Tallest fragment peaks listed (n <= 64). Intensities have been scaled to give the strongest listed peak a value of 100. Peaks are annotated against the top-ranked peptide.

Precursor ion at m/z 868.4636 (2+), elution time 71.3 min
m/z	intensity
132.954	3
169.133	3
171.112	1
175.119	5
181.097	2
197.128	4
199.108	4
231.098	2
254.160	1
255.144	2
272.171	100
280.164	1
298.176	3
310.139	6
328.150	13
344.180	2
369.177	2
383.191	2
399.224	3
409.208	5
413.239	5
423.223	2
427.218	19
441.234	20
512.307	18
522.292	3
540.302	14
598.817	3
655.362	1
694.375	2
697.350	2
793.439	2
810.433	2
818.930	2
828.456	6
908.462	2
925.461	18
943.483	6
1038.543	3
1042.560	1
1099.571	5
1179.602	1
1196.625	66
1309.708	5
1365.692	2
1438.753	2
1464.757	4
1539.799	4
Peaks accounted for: {"y1 +R": 175.119, "y2 +P": 272.171, "y7": 828.456, "y8 +D": 943.483, "y9 +V": 1042.560, "y10 +G": 1099.571, "y11 +P": 1196.625, "y11(2+)": 598.817, "y12 +L": 1309.708, "y12(2+)": 655.362, "y13 +E": 1438.753, "y14 +T": 1539.799, "y15(2+) +P": 818.930, "b2 +VP": 197.128, "b3 +T": 298.176, "b4 +E": 427.218, "b5 +L": 540.302, "b7 +PG": 694.375, "b8 +V": 793.439, "b14": 1464.757, "y2-H2O": 254.160, "y2-NH3": 255.144, "y11-NH3": 1179.602, "b3-H2O": 280.164, "b4-H2O": 409.208, "b5-H2O": 522.292, "a2": 169.133, "a4": 399.224, "a5": 512.307, "internal PT-CO": 171.112, "internal PT-H2O": 181.097, "internal PT": 199.108, "internal TE": 231.098, "internal PTE-H2O": 310.139, "internal PTE": 328.150, "internal TEL": 344.180, "internal PGVD": 369.177, "internal PTEL": 441.234}
Sequences that fit:
  VPTELPGVDTNILDPR (0.99)
Modified residues: none
Molecular formula: C76H126N20O26
Precursor mass error: -1.5 ppm
Matched intensity: 90%
Cleavages seen: 11 of 15
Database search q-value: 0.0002
Protein: Phosphoenolpyruvate carboxykinase (ATP) (pckA, D8DZS4)
Organism: Segatella baroniae
Observed mass: 1734.913 Da

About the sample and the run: The sample was prepared from Segatella baroniae B14. Experimental condition: strain: B14; material: cells; medium: M2-B. Protease: trypsin. Instrument: Q Exactive HF; fragmentation: HCD.